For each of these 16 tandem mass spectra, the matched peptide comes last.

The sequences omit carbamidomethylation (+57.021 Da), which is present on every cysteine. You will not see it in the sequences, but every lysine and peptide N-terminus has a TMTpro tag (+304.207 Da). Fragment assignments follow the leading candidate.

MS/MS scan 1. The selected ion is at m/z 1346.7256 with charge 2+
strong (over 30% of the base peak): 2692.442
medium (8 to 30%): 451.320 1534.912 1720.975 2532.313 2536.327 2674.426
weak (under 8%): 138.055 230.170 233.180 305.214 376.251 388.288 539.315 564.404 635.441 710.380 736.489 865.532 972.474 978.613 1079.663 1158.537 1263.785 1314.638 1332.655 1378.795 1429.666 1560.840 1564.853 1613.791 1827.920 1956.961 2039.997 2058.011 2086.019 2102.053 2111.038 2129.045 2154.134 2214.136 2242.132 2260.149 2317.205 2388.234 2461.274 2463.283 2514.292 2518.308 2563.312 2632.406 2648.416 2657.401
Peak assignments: p (2692.442); y1 (451.320); y13 (1720.975); y11 (1534.912); b18 (2242.132); b17 (2129.045); b10 (1429.666); y2 (564.404); b6 (972.474); b15 (1956.961); y4 (736.489); b1 (376.251); y3 (635.441); b16 (2058.011); y9 (1263.785); a18 (2214.136); whole tag (305.214); y5 (865.532); b8 (1158.537); b17-H2O (2111.038); b2 (539.315); y6 (978.613); y7 (1079.663); y17 (2154.134); b14 (1827.920); b4 (710.380); b12 (1613.791); y18 (2317.205); b16-H2O (2039.997); b9 (1314.638)
Top candidate: AYGNFDADRDALTLETAIK
Confidence: 0.99
Molecular formula: C107[13C]14H192N26[15N]4O38
Intensity explained: 72%

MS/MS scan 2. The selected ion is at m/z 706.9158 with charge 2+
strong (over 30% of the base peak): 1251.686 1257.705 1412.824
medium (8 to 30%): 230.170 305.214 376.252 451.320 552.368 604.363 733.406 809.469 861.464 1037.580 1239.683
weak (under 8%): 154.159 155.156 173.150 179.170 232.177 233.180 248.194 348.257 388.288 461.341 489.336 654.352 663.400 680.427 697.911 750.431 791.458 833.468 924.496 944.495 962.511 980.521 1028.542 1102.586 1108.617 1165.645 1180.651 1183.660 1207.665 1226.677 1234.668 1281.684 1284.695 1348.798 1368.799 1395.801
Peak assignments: p (1412.824); b3 (604.363); b1 (376.252); y4 (809.469); y1 (451.320); y2 (552.368); b5 (861.464); b4 (733.406); whole tag (305.214); y6 (1037.580); b2 (489.336); y5 (924.496); b6 (962.511); y3 (680.427); a1 (348.257); y4-H2O (791.458); a5 (833.468); y3-NH3 (663.400); p-H2O 2+ (697.911); b6-H2O (944.495); a2 (461.341)
Top candidate: ALDEQTK
Confidence: 0.99
Molecular formula: C49[13C]14H107N11[15N]4O20
Intensity explained: 57%

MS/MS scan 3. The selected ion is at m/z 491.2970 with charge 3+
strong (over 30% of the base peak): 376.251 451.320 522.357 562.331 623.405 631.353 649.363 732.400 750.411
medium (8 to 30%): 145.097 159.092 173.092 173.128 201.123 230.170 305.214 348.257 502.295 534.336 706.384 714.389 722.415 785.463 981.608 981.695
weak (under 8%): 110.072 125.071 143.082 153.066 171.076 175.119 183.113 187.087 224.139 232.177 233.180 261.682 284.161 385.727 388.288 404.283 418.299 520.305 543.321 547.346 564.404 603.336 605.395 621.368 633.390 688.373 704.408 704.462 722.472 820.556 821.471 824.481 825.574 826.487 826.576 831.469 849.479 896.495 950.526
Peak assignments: y1 (451.320); b4-H2O (732.400); y3 (623.405); b1 (376.251); y2 (522.357); b2 (562.331); b4 (750.411); b3-H2O (631.353); b3 (649.363); internal TA-CO (145.097); imm. W (159.092); a2 (534.336); whole tag (305.214); internal TV-CO (173.128); a4 (722.415); internal TA (173.092); internal TV (201.123); a1 (348.257); y4 (722.472); b5-H2O (831.469); internal TV-H2O (183.113); b5 (849.479); a3 (621.368); y3-H2O (605.395); b6 (950.526); y4-H2O (704.462); y2 2+ (261.682)
Top candidate: AWSTVTAK
Confidence: 0.99
Molecular formula: C55[13C]14H112N12[15N]4O18
Intensity explained: 78%

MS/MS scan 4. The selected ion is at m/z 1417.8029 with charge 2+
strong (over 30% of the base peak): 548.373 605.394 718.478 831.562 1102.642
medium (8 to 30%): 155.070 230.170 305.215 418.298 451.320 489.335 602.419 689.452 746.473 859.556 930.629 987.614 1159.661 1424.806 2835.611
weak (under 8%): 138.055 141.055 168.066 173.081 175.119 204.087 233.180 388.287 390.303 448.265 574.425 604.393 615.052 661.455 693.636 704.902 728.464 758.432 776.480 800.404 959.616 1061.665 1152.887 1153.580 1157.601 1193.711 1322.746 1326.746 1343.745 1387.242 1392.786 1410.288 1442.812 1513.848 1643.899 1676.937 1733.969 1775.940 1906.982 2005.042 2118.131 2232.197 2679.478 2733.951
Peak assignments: y3 (605.394); y2 (548.373); b8 (1102.642); y4 (718.478); y5 (831.562); b1 (418.298); b2 (489.335); b3 (602.419); b6 (859.556); b7 (987.614); b9 (1159.661); y1 (451.320); b4 (689.452); b5 (746.473); y6 (930.629); whole tag (305.215); b12-H2O (1424.806); y10 (1392.786); y7 (1061.665); a1 (390.303); b12 (1442.812); b11 (1343.745); b13 (1513.848); a7 (959.616); a3 (574.425); b5-H2O (728.464); a4 (661.455)
Top candidate: LALSGLQDGPSVAEMMVLLGPK
Confidence: 0.99
Molecular formula: C114[13C]14H218N26[15N]4O36S2
Intensity explained: 81%

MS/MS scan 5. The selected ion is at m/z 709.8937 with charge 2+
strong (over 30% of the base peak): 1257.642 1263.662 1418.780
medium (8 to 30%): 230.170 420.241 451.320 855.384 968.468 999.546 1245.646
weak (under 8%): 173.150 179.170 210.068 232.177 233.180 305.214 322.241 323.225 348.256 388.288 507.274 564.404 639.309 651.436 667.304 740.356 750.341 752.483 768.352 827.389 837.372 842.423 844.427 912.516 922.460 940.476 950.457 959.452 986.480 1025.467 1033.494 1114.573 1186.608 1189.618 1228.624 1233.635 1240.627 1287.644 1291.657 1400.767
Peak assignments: p (1418.780); y1 (451.320); b1 (420.241); y6 (999.546); b5 (855.384); b6 (968.468); y3 (651.436); y2 (564.404); b4 (768.352); whole tag (305.214); b6-H2O (950.457); b3 (667.304); y4 (752.483); b5-H2O (837.372); a6 (940.476); b2 (507.274); y5 (912.516); a3 (639.309); a5 (827.389); a4 (740.356); b4-H2O (750.341)
Top candidate: DSCTSLK
Confidence: 0.99
Molecular formula: C47[13C]14H105N11[15N]4O20S
Intensity explained: 52%

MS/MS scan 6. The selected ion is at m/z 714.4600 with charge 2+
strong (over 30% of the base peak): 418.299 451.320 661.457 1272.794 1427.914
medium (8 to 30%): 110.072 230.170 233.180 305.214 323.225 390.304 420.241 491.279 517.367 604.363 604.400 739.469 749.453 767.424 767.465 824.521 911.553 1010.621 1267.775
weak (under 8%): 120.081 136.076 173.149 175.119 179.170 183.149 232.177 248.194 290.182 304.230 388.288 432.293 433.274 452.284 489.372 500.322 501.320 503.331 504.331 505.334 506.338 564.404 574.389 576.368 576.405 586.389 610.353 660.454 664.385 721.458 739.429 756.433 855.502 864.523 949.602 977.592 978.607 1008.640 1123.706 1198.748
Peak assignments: y3 (661.457); p (1427.914); b1 (418.299); y1 (451.320); b3 (604.400); b2 (517.367); y4 (824.521); whole tag (305.214); b4 (767.465); a1 (390.304); y5 (911.553); b4-H2O (749.453); a4 (739.469); y6 (1010.621); b3-H2O (586.389); y2 (564.404); imm. Y (136.076); b6 (977.592); a2 (489.372); a6 (949.602); a3 (576.405); b6 M+1 (978.607); b5 (864.523)
Top candidate: LVSYPLK
Confidence: 0.99
Molecular formula: C56[13C]14H116N10[15N]4O16
Intensity explained: 65%

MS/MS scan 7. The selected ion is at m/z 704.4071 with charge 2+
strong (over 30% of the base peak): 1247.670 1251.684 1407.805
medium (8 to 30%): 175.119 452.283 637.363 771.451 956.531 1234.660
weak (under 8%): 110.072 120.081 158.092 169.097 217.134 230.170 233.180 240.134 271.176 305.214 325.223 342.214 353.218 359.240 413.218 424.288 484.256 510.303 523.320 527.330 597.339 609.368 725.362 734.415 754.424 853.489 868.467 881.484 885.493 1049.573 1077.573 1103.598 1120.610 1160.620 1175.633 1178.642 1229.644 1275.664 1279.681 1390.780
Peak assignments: p (1407.805); b3 (637.363); y7 (771.451); y1 (175.119); y9 (956.531); b1 (452.283); b5 (881.484); y8 (885.493); internal PAA (240.134); y5-NH3 (510.303); b2 (523.320); y5 (527.330); a1 (424.288); b4 (734.415); a5 (853.489); y8-NH3 (868.467); y7-NH3 (754.424); whole tag (305.214); internal PAAI (353.218); a3 (609.368); internal PFPAA (484.256); y1-NH3 (158.092); y2-NH3 (271.176); b8 (1120.610); b7 (1049.573); y3-NH3 (342.214); internal PFPA (413.218); imm. F (120.081); y3 (359.240); internal PFPAAI (597.339)
Top candidate: FANPFPAAIR
Confidence: 0.99
Molecular formula: C61[13C]7H103N15[15N]2O15
Intensity explained: 46%

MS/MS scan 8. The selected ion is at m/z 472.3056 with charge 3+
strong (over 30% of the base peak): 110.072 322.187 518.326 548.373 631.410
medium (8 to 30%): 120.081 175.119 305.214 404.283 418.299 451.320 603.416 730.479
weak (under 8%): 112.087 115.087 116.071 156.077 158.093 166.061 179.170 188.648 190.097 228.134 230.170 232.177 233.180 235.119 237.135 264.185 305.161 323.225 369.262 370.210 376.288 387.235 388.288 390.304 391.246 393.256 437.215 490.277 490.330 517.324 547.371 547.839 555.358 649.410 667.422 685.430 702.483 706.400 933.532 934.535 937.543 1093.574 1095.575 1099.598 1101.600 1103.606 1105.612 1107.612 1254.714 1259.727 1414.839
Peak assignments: imm. H (110.072); y2 (548.373); b3 (631.410); b2 (518.326); b4 (730.479); y1 (451.320); a3 (603.416); b1 (404.283); whole tag (305.214); a4 (702.483); y3 (685.430); y3-H2O (667.422); internal HP (235.119); a1 (376.288); a2 (490.330); internal VH (237.135); internal NL (228.134)
Top candidate: VNLVHPK
Confidence: 0.99
Molecular formula: C53[13C]14H113N13[15N]4O15
Intensity explained: 69%

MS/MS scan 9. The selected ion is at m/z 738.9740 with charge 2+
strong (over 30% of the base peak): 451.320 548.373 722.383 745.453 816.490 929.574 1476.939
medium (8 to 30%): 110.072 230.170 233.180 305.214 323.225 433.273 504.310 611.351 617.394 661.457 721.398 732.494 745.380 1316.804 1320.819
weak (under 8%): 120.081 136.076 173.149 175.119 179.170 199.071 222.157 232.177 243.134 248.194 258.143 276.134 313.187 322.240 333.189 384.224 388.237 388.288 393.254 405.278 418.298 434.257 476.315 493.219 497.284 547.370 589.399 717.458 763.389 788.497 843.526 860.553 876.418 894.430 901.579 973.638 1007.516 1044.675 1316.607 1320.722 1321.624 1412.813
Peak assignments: y2 (548.373); b5 (816.490); p (1476.939); b6 (929.574); y1 (451.320); b4 (745.453); b1 (433.273); b2 (504.310); b3 (617.394); whole tag (305.214); y3 (661.457); y4 (732.494); a1 (405.278); a6 (901.579); a3 (589.399); y5 (860.553); y6 (973.638); internal ALQ (313.187); y7 (1044.675); a4 (717.458); a2 (476.315); y5-NH3 (843.526); a5 (788.497); internal ALQA (384.224)
Top candidate: QALQALPK
Confidence: 0.99
Molecular formula: C55[13C]14H119N13[15N]4O17
Intensity explained: 61%

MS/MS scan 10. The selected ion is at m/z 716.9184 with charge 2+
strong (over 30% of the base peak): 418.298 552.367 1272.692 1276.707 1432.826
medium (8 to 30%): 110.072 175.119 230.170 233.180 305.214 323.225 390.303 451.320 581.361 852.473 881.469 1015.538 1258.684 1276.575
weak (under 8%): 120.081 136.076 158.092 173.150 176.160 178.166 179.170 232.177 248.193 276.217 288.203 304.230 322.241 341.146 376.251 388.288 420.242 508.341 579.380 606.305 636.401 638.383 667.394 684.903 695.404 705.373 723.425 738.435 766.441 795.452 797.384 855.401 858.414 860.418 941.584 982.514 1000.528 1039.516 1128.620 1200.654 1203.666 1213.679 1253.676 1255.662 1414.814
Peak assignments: p (1432.826); b1 (418.298); y2 (552.367); whole tag (305.214); b6 (881.469); y7 (1015.538); y1 (451.320); y6 (852.473); a1 (390.303); b2 (581.361); b5 (766.441); y3 (667.394); y5 (795.452); b4 (695.404); b7 (982.514); b3 (638.383); y4 (738.435); imm. Y (136.076)
Top candidate: LYGGADTK
Confidence: 0.99
Molecular formula: C52[13C]14H107N11[15N]4O19
Intensity explained: 51%

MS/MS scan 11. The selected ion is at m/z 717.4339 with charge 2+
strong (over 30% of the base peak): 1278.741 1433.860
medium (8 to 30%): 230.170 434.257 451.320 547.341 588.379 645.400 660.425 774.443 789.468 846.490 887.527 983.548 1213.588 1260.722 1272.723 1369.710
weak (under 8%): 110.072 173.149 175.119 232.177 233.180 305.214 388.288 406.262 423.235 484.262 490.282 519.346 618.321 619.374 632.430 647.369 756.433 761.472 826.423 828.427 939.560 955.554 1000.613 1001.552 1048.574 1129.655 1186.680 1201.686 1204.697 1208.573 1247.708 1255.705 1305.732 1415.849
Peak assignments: p (1433.860); b1 (434.257); y3 (645.400); y1 (451.320); b2 (547.341); b4 (789.468); b3 (660.425); y4 (774.443); y2 (588.379); b5 (846.490); b6 (983.548); y5 (887.527); whole tag (305.214); y6 (1000.613); a6 (955.554); a2 (519.346); a1 (406.262); y4-H2O (756.433); a3 (632.430); imm. H (110.072); a4 (761.472)
Top candidate: EIIEGHK
Confidence: 0.99
Molecular formula: C52[13C]14H110N12[15N]4O18
Intensity explained: 57%

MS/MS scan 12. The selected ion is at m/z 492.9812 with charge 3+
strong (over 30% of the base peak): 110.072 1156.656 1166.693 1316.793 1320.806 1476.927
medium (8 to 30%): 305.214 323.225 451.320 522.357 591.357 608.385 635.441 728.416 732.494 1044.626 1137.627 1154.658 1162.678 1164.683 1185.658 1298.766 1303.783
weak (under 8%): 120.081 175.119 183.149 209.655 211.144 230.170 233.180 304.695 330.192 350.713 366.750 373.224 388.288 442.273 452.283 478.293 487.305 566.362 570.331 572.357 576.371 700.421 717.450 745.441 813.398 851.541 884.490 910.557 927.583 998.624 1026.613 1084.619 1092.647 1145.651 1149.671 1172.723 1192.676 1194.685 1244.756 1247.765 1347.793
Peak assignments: p (1476.927); imm. H (110.072); y4 (732.494); b3-NH3 (728.416); y2 (522.357); y1 (451.320); whole tag (305.214); b2-NH3 (591.357); b2 (608.385); y3 (635.441); b2 2+ (304.695); a6 (998.624); b1 (452.283); b5 2+ (478.293); p-NH3 3+ (487.305); b3 (745.441); y4 2+ (366.750); imm. F (120.081); b3 2+ (373.224); b6 (1026.613); a3 (717.450)
Top candidate: FRHPLAK
Confidence: 0.99
Molecular formula: C57[13C]14H115N15[15N]4O14
Intensity explained: 29%

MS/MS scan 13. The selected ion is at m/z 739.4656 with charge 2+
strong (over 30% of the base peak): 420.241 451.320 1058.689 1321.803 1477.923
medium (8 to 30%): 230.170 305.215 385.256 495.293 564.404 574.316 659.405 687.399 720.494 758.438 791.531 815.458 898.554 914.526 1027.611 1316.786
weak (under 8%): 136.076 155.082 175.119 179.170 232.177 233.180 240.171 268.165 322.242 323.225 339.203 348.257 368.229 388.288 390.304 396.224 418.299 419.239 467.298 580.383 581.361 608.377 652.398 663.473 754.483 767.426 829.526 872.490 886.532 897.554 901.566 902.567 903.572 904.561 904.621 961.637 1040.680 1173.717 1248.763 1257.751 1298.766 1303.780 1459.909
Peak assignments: b1 (420.241); p (1477.923); y8 (1058.689); y1 (451.320); y2 (564.404); y4 (720.494); y5 (791.531); b7 (914.526); b4 (687.399); b5 (758.438); internal PGIAGV (495.293); whole tag (305.215); b6 (815.458); a4 (659.405); b3 (574.316); b8 (1027.611); y3 (663.473); internal PGI (268.165); a7 (886.532); internal PG (155.082); internal PGIAG (396.224); internal PGIA (339.203); y7 (961.637); y6 (904.621)
Top candidate: DPGIAGVIK
Confidence: 0.99
Molecular formula: C55[13C]14H118N12[15N]4O18
Intensity explained: 69%

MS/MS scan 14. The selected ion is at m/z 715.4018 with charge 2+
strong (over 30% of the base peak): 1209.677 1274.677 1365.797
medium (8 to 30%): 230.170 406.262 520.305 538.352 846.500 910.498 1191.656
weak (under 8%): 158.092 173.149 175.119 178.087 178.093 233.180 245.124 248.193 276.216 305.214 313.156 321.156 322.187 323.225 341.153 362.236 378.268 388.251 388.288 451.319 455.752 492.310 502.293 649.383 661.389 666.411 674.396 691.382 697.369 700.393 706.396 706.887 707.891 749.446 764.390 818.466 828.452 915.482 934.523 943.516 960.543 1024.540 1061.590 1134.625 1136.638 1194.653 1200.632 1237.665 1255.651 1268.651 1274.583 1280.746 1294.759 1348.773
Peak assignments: y5-CH4SO (846.500); b2 (520.305); b1 (406.262); y2 (538.352); y5 (910.498); y6-CH4SO (960.543); a2 (492.310); whole tag (305.214); y1 (451.319); y3 (666.411); b5-CH4SO (828.452); b4-CH4SO (700.393); a1 (378.268); y3-NH3 (649.383); y6 (1024.540); y4-CH4SO (749.446); b2-H2O (502.293); b6-CH4SO (915.482); b4 (764.390); p-NH3 2+ (706.887); p-H2O 2+ (706.396); y5 2+ (455.752)
Top candidate: TNPM(ox)QSK
Confidence: 0.99
Molecular formula: C48[13C]14H106N12[15N]4O19S
Intensity explained: 30%

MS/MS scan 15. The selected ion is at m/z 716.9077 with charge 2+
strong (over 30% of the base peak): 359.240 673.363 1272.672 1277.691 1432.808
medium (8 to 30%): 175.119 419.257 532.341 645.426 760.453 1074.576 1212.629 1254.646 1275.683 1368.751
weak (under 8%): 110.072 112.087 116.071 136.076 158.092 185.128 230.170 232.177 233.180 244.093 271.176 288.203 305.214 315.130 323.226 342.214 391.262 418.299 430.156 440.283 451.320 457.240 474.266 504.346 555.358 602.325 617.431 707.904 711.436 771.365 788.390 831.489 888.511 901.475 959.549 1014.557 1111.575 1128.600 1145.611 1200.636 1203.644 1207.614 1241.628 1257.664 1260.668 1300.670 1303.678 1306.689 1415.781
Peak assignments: p (1432.808); y7 (673.363); y3 (359.240); y1 (175.119); b4 (760.453); b1 (419.257); b2 (532.341); b8 (1074.576); b3 (645.426); y8 (788.390); y9 (901.475); y10 (1014.557); b5 (831.489); b6 (888.511); whole tag (305.214); b9 (1145.611); y1-NH3 (158.092); y2-NH3 (271.176); y6 (602.325); internal DAGA (315.130); a2 (504.346); y4-NH3 (457.240); b7 (959.549); y3-NH3 (342.214); internal DAG (244.093); y4 (474.266); y2 (288.203); y8-NH3 (771.365); a1 (391.262); imm. R-NH3 (112.087); internal AL (185.128); p-H2O 2+ (707.904); a3 (617.431)
Top candidate: NLIDAGADALR
Confidence: 0.99
Molecular formula: C55[13C]7H106N16[15N]2O20
Intensity explained: 58%

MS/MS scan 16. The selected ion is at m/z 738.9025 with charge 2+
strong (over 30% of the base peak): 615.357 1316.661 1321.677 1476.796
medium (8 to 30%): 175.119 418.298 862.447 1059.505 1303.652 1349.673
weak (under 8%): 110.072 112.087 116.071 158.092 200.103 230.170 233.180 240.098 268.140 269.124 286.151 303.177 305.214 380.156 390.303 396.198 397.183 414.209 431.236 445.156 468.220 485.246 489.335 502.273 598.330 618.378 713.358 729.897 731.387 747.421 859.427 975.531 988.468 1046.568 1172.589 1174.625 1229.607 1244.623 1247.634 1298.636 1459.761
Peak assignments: p (1476.796); y5 (615.357); b5 (862.447); y1 (175.119); y9 (1059.505); b1 (418.298); b6 (975.531); y7 (859.427); a1 (390.303); whole tag (305.214); b7 (1046.568); b2 (489.335); y2-NH3 (286.151); b3 (618.378); y8 (988.468); y4 (502.273); y1-NH3 (158.092); b4 (747.421); y2 (303.177); b8 (1174.625); y3-NH3 (414.209); y3 (431.236); y5-NH3 (598.330); imm. R-NH3 (112.087); y6-NH3 (713.358); y4-NH3 (485.246); p-H2O 2+ (729.897); internal AEED (445.156)
Top candidate: LAEEDLAQQR
Confidence: 0.99
Molecular formula: C56[13C]7H106N16[15N]2O22
Intensity explained: 56%

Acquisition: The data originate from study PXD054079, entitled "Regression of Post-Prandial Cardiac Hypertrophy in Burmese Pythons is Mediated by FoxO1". Material from Python bivittatus was analysed. Cleavage enzyme: trypsin. Spectra from Q Exactive HF-X. Note that fragments of known charge are reported as if singly charged.